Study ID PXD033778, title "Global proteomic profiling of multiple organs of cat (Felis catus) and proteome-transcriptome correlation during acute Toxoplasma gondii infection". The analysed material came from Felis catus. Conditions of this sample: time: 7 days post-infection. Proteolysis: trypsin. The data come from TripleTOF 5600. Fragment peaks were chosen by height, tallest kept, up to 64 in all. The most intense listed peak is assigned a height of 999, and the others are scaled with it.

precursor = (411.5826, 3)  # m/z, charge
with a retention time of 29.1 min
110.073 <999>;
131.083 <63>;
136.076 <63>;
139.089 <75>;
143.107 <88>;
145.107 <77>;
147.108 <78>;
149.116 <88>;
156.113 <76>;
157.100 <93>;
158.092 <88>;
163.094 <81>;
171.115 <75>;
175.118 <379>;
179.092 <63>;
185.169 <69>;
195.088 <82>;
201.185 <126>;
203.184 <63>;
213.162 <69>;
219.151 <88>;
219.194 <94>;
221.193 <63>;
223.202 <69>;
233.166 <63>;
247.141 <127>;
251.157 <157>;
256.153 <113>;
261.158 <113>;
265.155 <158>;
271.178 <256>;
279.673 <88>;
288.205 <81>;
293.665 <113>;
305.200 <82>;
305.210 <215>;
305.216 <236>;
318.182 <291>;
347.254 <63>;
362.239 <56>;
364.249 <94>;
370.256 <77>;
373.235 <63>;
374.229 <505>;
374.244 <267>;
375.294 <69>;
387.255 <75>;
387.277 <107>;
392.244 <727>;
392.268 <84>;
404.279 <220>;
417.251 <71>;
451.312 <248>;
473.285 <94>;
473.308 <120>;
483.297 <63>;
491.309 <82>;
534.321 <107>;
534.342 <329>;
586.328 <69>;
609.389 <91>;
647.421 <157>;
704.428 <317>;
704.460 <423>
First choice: [iTRAQ8plex]-SHGLFVIR
Assignment confidence: 99%
Modified residues: an iTRAQ 8-plex tag on the N-terminus | Calculated mass: 1231.7344 Da | Share of listed intensity explained: 42% | Protein: SH2B adaptor protein 2 (SH2B2, A0ABI7W6B6) | Protein positions: 481-488 | Organism: Felis catus
Explained peaks:
110.073 immonium H
158.092 y1-NH3+
175.118 y1+
256.153 b2-H2O++
265.155 b2++
271.178 y2-NH3+
288.205 y2+
293.665 b3++
318.182 int. GLF
364.249 a1+
387.277 y3+
392.244 b1+
417.251 int. GLFV
473.285 b6++
534.342 y4+
586.328 b3+
647.421 y5+